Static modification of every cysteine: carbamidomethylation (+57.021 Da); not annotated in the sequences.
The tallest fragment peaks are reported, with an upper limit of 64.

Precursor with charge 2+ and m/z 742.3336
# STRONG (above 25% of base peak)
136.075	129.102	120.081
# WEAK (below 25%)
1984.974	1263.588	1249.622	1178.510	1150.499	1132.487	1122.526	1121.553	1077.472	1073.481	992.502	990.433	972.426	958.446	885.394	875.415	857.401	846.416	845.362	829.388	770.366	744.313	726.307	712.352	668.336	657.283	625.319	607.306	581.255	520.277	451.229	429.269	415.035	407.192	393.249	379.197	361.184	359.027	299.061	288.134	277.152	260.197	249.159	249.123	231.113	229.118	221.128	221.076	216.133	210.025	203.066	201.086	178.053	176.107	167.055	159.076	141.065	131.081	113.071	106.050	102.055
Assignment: GTFTSDYSKYLDS 99%
Modified residues: none
Calculated mass: 1482.6515 Da
Intensity explained: 61%
Matched peaks: immonium F at 120.081, immonium Y at 136.075, b3-H2O at 288.134, y2 at 221.076, y9 at 1077.472, internal TF at 249.123, internal TF-CO at 221.128, b10 at 1150.499, y2-H2O at 203.066, y6 at 712.352, internal SK at 216.133, y8-H2O at 972.426, y8 at 990.433, y5 at 625.319, b2 at 159.076, y7 at 875.415, y10 at 1178.510, y7-H2O at 857.401, y1 at 106.050, b10-H2O at 1132.487, internal LD at 229.118, b11 at 1263.588, a4 at 379.197, a2 at 131.081, b4 at 407.192, y5-H2O at 607.306, internal YL-CO at 249.159, internal YL at 277.152, y10-NH3 2+ at 581.255, internal TF-H2O at 231.113, b2-H2O at 141.065, internal KYLD at 520.277

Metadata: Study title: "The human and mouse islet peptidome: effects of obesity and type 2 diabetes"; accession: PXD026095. The study's record names Homo sapiens and Mus musculus. Prep note: protease digestion skipped. The spectra were recorded on Q Exactive.